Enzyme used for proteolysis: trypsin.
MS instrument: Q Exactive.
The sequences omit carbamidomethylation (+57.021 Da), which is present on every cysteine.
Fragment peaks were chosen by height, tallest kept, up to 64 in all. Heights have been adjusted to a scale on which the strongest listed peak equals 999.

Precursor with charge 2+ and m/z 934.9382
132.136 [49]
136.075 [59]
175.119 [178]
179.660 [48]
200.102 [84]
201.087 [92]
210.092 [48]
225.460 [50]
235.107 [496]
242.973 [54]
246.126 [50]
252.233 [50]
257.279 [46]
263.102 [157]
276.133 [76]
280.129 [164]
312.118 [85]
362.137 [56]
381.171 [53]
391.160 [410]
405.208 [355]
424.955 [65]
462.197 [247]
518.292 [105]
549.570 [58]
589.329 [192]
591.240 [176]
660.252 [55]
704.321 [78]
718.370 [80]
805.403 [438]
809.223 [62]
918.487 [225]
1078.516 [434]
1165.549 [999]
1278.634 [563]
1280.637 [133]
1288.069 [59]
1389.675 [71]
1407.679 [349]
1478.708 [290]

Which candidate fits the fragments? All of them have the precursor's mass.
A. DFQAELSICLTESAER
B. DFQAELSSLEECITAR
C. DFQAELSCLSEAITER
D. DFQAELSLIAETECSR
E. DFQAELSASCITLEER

Which one? C, DFQAELSCLSEAITER. The matched b and y ions number 12 for A, 11 for B, 17 for C, 11 for D and 11 for E.

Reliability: confident, 99%
Peaks accounted for:
  175.12 y1 +R
  405.21 y3 +TE
  518.29 y4 +I
  589.33 y5 +A
  718.37 y6 +E
  805.40 y7 +S
  918.49 y8 +L
  1078.52 y9 +C
  1165.55 y10 +S
  1278.63 y11 +L
  1407.68 y12 +E
  1478.71 y13 +A
  263.10 b2 +DF
  391.16 b3 +Q
  462.20 b4 +A
  591.24 b5 +E
  704.32 b6 +L
  1389.68 y12-H2O
  235.11 a2
  200.10 int. QA
  201.09 int. AE
  276.13 int. FQ